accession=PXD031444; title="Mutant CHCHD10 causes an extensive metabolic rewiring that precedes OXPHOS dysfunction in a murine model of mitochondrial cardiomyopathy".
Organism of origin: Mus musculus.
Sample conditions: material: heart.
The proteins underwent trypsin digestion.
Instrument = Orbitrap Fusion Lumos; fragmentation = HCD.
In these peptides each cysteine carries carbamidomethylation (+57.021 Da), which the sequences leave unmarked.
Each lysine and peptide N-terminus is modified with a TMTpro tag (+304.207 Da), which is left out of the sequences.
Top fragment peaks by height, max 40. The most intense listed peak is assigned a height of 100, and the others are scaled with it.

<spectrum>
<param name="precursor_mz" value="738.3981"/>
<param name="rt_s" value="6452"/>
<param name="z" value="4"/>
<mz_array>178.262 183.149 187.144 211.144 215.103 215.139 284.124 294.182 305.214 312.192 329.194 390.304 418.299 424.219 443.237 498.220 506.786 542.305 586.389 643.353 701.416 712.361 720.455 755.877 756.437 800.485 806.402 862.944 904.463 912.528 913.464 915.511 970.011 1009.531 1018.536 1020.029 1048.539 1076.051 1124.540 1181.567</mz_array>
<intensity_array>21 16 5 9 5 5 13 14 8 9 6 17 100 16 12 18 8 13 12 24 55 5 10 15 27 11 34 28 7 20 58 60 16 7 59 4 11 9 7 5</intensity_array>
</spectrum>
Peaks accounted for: 329.194 [y3 +GPR], 443.237 [y4 +N], 542.305 [y5 +V], 643.353 [y6 +T], 756.437 [y7 +L], 912.528 [y9 +GV], 712.361 [y14^2], 755.877 [y15^2 +S], 806.402 [y16^2 +T], 862.944 [y17^2 +I], 913.464 [y18^2 +T], 970.011 [y19^2 +L], 1018.536 [y20^2 +P], 1076.051 [y21^2 +D], 418.299 [b1 +I], 586.389 [b3 +PA], 701.416 [b4 +D], 800.485 [b5 +V], 915.511 [b6 +D], 904.463 [y18-H2O^2], 1009.531 [y20-H2O^2], 390.304 [a1], 183.149 [PL-CO internal], 187.144 [LT-CO internal], 211.144 [PL internal], 215.103 [DV internal], 215.139 [LT internal], 284.124 [PAD internal], 294.182 [PLT-H2O internal], 312.192 [PLT internal], 498.220 [PADVD internal], 305.214 [tag ion]
Sequence: IPADVDPLTITSSLSSDGVLTVNGPR with a sodium ion in place of a proton (+21.982 Da); the site is not settled
Assignment confidence: high
Runners-up: none
From protein: Alpha-crystallin B chain (Cryab, P23927)
Organism: Mus musculus
Observed mass: 2949.563 Da